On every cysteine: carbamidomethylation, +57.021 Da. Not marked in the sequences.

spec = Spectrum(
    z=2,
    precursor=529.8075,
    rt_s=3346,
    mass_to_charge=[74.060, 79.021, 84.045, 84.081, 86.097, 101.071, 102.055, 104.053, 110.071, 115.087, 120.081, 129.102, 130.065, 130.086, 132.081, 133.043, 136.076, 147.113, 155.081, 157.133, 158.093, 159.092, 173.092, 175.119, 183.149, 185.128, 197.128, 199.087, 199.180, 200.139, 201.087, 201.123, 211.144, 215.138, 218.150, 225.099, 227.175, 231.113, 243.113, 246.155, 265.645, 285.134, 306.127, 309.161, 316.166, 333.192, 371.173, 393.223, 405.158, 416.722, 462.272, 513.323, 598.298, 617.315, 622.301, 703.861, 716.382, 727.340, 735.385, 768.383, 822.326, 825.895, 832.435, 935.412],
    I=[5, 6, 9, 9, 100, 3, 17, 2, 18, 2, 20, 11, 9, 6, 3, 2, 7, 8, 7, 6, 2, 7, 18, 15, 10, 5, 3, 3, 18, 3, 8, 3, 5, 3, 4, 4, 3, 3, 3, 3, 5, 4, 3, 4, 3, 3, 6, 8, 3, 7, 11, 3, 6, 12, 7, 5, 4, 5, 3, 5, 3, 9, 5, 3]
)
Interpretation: IIPLCPFAK
ID confidence: very strong
Formula: C51H83N11O11S
Calculated monoisotopic mass: 1057.5994 Da
Intensity explained: 47%
Bond coverage: 6 of 8
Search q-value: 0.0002
Protein match: Uncharacterized protein YjdJ (yjdJ, P39274)
Organism: Escherichia coli
Precursor neutral mass: 1057.600 Da
Residues whose order the peaks leave open: P6-F7
Annotated peaks: 84.081: imm(K-NH3), 86.097: imm(L/I), 120.081: imm(F), 129.102: y1-H2O+, 130.086: y1-NH3+, 133.043: imm(C(cam)), 147.113: y1+, 199.180: a2+, 200.139: y2-H2O+, 201.123: y2-NH3+, 218.150: y2+, 227.175: b2+, 316.166: internal-PFA, 371.173: internal-PLC, 405.158: internal-CPF, 416.722: y7++, 462.272: y4+, 622.301: y5+, 735.385: y6+, 832.435: y7+

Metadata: Species sampled: Escherichia coli. Enzyme used for proteolysis: trypsin. The spectra come from Q Exactive, and fragmentation was by HCD.